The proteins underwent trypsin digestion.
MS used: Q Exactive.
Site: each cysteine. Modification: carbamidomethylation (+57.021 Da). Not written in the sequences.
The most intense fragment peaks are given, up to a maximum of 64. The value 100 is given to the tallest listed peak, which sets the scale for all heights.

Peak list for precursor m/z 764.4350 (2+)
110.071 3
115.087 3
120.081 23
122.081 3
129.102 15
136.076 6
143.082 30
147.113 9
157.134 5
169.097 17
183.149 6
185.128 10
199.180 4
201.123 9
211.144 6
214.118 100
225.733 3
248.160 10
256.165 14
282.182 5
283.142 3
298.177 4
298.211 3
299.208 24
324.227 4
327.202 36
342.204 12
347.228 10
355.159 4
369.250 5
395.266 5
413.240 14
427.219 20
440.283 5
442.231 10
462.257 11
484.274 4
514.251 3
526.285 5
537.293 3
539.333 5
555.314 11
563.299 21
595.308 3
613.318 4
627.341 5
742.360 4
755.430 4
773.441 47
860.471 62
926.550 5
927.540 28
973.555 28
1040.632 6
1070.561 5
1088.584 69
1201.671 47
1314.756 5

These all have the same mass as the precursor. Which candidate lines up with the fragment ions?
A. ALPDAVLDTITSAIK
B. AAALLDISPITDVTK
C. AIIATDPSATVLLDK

B, i.e. AAALLDISPITDVTK.

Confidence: high, 99%
Assignments: a2 (115.087), y1-H2O (129.102), b2 (143.082), y1 (147.113), internal-AL-CO (157.134), internal-PI-CO (183.149), internal-AL (185.128), internal-IS (201.123), internal-PI (211.144), b3 (214.118), y2 (248.160), internal-AAL (256.165), internal-ISP (298.177), internal-ALL (298.211), a4 (299.208), b4 (327.202), internal-LLD (342.204), y3 (347.228), internal-AALL (369.250), internal-ALLD (413.240), internal-PITD (427.219), b5 (440.283), y4 (462.257), internal-PITDV (526.285), b6 (555.314), y5 (563.299), b8 (755.430), y7 (773.441), y8 (860.471), y9 (973.555), y10 (1088.584), y11 (1201.671), y12 (1314.756)